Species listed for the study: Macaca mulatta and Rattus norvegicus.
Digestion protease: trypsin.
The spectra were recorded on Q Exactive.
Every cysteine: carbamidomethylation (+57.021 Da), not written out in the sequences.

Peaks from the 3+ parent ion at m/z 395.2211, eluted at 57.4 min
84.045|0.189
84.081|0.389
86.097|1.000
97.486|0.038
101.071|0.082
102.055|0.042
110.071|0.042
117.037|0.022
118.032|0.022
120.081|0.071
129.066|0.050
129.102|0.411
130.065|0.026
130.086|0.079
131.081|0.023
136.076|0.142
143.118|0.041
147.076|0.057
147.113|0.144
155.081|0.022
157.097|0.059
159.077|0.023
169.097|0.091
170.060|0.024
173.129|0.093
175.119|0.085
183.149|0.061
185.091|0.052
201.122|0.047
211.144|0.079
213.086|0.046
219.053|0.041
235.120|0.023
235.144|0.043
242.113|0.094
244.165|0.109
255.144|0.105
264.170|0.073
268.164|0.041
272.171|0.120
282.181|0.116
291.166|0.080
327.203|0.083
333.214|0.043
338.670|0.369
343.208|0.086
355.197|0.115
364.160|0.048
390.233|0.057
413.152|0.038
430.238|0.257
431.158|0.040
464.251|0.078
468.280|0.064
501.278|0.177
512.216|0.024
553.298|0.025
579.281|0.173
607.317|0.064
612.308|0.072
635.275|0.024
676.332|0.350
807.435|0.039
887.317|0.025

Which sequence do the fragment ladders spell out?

Precursor record: m/z 395.2211 | charge 3+ | neutral mass 1182.641 Da.

Starting from water plus a proton (19.018), the y series reads from the C-terminus:
y1 175.119: +156.101 = R
y2 272.171: +97.052 = P
y3 343.208: +71.037 = A
y4 430.238: +87.030 = S
y5 501.278: +71.040 = A
Whole peptide (MH+) minus the last y ion: 682.37 = an open gap

b series read N-terminus first; origin at a proton (1.007):
b2 185.091: +184.084 = possibly P + S
b3 242.113: +57.022 = G
b4 355.197: +113.084 = L/I
b5 468.280: +113.083 = L/I

b 468.280 plus y 501.278 differs from the neutral mass plus two protons by 215.10 = possibly N + T, or Q + S

That gives <184.084>GLL<215.10>ASAPR; these steps do not settle the rest. I and L are not distinguished.

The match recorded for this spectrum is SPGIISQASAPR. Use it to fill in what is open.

SP accounts for the 184.084 gap (calc. 184.085).
SQ accounts for the 215.10 gap (calc. 215.091).
Its calculated mass is 1182.636 Da, and the precursor gives 1182.641.

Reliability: 99%
Annotated peaks:
m/z 175.119: y1
m/z 272.171: y2
m/z 343.208: y3
m/z 430.238: y4
m/z 501.278: y5
m/z 185.091: b2
m/z 242.113: b3
m/z 355.197: b4
m/z 468.280: b5
m/z 255.144: y2-NH3
m/z 612.308: y6-NH3
m/z 157.097: a2
m/z 327.203: a4
m/z 268.164: int(PGI)
m/z 84.045: imm(Q-NH3)
m/z 86.097: imm(L/I)
m/z 101.071: imm(Q)